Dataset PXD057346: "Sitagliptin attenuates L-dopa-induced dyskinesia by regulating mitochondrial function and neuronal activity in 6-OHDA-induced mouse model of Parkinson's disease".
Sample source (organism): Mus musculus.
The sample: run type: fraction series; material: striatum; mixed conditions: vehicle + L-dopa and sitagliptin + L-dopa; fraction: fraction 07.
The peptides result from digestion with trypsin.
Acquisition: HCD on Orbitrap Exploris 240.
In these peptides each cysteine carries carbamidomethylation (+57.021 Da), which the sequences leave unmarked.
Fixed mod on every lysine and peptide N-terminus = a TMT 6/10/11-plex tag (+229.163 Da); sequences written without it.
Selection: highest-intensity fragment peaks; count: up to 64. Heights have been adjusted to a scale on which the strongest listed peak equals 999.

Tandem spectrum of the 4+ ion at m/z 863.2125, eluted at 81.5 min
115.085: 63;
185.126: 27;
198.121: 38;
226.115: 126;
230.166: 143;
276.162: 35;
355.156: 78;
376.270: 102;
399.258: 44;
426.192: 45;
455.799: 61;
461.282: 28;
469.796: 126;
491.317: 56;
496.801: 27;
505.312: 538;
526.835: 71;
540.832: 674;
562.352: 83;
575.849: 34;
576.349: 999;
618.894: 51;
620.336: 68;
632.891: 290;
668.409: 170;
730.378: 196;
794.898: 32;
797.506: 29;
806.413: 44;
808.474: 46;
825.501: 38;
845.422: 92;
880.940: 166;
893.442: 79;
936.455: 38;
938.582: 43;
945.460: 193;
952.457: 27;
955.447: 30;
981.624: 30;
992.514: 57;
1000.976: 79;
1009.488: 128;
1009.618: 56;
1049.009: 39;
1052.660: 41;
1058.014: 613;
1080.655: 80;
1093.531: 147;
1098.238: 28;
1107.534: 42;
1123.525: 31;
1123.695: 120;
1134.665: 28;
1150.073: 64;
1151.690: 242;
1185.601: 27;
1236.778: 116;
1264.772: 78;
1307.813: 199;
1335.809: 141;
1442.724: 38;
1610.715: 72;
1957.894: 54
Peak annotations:
mz,ion
376.270,y1
505.312,y2
620.336,y3
806.413,y4
893.442,y5
992.514,y6
1107.534,y7
730.378,y10++
794.898,y11++
845.422,y12++
880.940,y13++
945.460,y14++
1009.488,y15++
1058.014,y16++
1093.531,y17++
1150.073,y18++
1185.601,y19++
825.501,b6
938.582,b7
469.796,b7++
1009.618,b8
1080.655,b9
540.832,b9++
1151.690,b10
576.349,b10++
1264.772,b11
632.891,b11++
1335.809,b12
668.409,b12++
1442.724,y10-NH3
936.455,y14-H2O++
1000.976,y15-NH3++
1049.009,y16-H2O++
808.474,b6-NH3
461.282,b7-NH3++
496.801,b8-NH3++
1134.665,b10-NH3
797.506,a6
981.624,a8
1052.660,a9
1123.695,a10
1236.778,a11
1307.813,a12
185.126,LA internal
198.121,PQ-CO internal
226.115,PQ internal
355.156,PQE internal
426.192,APQE internal
230.166,whole tag
Plausible peptides:
1. VRPGSVLAAALAPQEATEPVRDVSWDEK | 99%
Modifications: only the fixed ones | Calculated mass: 3448.8720 Da | Cleavages seen: 20 of 27 | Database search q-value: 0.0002 | Organism: Mus musculus